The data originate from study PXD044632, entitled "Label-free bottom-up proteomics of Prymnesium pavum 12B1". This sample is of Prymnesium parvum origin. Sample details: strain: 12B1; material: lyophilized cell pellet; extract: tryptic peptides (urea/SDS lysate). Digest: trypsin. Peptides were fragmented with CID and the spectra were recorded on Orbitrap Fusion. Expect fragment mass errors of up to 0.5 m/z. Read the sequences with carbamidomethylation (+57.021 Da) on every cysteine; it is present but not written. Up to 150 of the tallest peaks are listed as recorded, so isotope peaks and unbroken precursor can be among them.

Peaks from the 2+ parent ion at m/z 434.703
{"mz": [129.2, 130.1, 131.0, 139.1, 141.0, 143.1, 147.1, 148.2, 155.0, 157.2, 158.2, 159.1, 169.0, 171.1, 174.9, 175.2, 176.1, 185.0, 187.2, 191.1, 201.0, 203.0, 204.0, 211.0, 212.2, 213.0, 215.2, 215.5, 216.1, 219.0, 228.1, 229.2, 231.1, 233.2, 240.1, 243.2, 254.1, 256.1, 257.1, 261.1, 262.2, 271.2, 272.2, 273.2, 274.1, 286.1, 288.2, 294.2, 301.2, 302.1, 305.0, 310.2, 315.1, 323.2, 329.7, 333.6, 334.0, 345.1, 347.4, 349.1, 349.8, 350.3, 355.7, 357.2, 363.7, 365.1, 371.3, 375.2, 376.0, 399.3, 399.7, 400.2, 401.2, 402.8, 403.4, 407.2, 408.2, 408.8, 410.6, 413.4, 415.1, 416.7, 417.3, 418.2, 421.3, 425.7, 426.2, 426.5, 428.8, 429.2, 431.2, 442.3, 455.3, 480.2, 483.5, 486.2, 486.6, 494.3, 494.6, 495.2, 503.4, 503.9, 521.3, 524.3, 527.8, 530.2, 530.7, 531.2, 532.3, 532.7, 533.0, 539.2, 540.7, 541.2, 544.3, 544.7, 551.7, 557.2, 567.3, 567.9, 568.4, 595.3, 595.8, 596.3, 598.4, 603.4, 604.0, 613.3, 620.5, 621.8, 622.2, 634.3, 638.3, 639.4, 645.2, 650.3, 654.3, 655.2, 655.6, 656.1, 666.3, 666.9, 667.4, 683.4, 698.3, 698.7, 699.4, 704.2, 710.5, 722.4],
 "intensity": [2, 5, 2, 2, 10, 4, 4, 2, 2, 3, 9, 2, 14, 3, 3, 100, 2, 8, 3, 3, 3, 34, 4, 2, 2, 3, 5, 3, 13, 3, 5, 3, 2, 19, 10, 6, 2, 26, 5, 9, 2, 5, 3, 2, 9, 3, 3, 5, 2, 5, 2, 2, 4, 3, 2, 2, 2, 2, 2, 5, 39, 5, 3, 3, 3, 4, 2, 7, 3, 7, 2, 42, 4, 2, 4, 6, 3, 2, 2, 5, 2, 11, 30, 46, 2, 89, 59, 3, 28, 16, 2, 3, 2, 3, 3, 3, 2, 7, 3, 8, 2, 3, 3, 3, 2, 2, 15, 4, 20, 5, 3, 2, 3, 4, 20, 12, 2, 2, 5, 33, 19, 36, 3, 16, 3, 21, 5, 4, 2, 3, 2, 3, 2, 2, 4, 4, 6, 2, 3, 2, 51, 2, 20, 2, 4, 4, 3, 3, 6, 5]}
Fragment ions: a2 (175.2), p-H2O 2+ (425.7), y6 (666.3), y5 (595.3), b2 (203.0), b3-H2O (256.1), b3 (274.1), b4 (375.2), y4 (494.3), y2 (294.2), y3 (365.1), y1 (147.1), b4 13C (376.0)
Potential peptides:
* DSATEAFK	near certain, 99%
Monoisotopic mass: 867.3974 Da
Matched intensity: 30%
Backbone bonds with an ion: 6 of 7
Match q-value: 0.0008
Taxon: Prymnesium parvum